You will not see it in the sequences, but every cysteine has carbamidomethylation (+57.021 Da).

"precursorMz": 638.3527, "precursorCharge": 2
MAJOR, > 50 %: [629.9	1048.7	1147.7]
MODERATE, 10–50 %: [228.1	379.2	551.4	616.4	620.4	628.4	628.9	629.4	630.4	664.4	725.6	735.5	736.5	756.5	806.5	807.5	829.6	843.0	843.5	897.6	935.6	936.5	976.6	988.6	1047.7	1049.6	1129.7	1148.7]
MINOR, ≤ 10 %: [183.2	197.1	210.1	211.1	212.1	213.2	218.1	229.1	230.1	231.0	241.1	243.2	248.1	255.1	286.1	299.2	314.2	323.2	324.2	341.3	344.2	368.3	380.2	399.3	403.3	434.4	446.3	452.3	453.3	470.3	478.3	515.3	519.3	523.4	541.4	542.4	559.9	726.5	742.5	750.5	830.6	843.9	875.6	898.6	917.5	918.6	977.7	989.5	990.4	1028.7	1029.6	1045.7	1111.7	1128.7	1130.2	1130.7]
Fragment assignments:
248.1  y2
379.2  y3
551.4  y5
664.4  y6
735.5  y7
368.3  y7(2+)
806.5  y8
935.6  y9
1048.7  y10
1147.7  y11
228.1  b2
341.3  b3
470.3  b4
541.4  b5
725.6  b7
897.6  b9
1028.7  b10
1129.7  b11
917.5  y9-H2O
918.6  y9-NH3
452.3  b4-H2O
523.4  b5-H2O
1111.7  b11-H2O
628.9  precursor-H2O(2+)
380.2  y3+i
726.5  b7+i
736.5  y7+i
807.5  y8+i
898.6  b9+i
936.5  y9+i
1029.6  b10+i
1049.6  y10+i
1148.7  y11+i
Top hit: KVLEAALGDMTK, 99%
Modified residues: none
Chemical formula: C55H98N14O18S
Calculated monoisotopic mass: 1274.6904 Da
Intensity explained: 57%
Cleavages seen: 10 of 11
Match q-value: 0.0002
Protein match: Large ribosomal subunit protein uL5 (rplE, A0A1E7YQZ6)
Protein positions: 49-60
Precursor neutral mass: 1274.691 Da
Order not shown by the fragments: G8-D9

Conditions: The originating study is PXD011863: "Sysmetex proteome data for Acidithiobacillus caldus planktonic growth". The analysed material came from Acidithiobacillus caldus. Part of a biomining project studying planktonic and mineral-attached (biofilm) cells of acidophilic bacteria during chalcopyrite bioleaching, alone or in combinations and inoculation orders. This dataset holds proteomes of planktonic Acidithiobacillus caldus cells. Recorded for this sample: material: planktonic cells. Digestion protease: trypsin. Acquisition instrument: LTQ Orbitrap Elite. Fragment m/z values are accurate only to about 0.5.